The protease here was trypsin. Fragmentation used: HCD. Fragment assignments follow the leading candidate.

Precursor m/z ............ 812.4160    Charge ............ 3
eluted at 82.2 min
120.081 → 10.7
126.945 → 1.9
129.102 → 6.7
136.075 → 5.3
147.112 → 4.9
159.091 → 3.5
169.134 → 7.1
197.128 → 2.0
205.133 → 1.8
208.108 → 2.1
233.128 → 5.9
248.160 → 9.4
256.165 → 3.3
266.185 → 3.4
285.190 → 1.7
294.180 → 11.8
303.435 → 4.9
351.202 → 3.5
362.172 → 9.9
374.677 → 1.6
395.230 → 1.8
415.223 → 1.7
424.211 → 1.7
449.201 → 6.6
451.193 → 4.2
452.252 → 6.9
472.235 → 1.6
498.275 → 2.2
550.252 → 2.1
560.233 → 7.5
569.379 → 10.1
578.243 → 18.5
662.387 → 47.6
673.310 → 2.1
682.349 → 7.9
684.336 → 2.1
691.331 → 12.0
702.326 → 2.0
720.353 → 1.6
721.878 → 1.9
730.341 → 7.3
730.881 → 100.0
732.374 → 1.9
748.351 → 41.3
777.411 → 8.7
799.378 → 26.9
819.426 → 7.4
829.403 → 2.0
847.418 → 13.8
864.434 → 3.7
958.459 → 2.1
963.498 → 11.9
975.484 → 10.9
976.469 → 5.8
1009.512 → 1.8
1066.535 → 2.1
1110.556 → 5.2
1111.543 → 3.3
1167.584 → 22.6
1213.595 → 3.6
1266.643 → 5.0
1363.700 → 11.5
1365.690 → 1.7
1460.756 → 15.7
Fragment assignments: 120.081 is imm F, 129.102 is y1-H2O, 147.112 is y1, 159.091 is imm W, 169.134 is int. PV-CO, 197.128 is int. PV, 248.160 is y2, 294.180 is int. PPV, 351.202 is int. PPVG, 362.172 is b3, 395.230 is y3, 449.201 is b4, 452.252 is y4, 498.275 is int. PPVGF, 550.252 is a5, 560.233 is b5-H2O, 578.243 is b5, 662.387 is y6, 673.310 is b6-H2O, 682.349 is y12++, 691.331 is b6, 702.326 is int. PVGFWD, 720.353 is a7, 721.878 is y13-H2O++, 730.341 is b7-H2O, 730.881 is y13++, 748.351 is b7, 777.411 is y7, 819.426 is a8, 829.403 is b8-H2O, 847.418 is b8, 864.434 is y16-NH3++, 958.459 is b9-NH3, 963.498 is y8, 975.484 is b9, 1110.556 is y9, 1167.584 is y10, 1266.643 is y11, 1363.700 is y12, 1460.756 is y13
Putative IDs: {"AFE(me)SELGVQPPVGFWDPLGFTK": "about even, 45%"}
Measured neutral mass: 2434.226 Da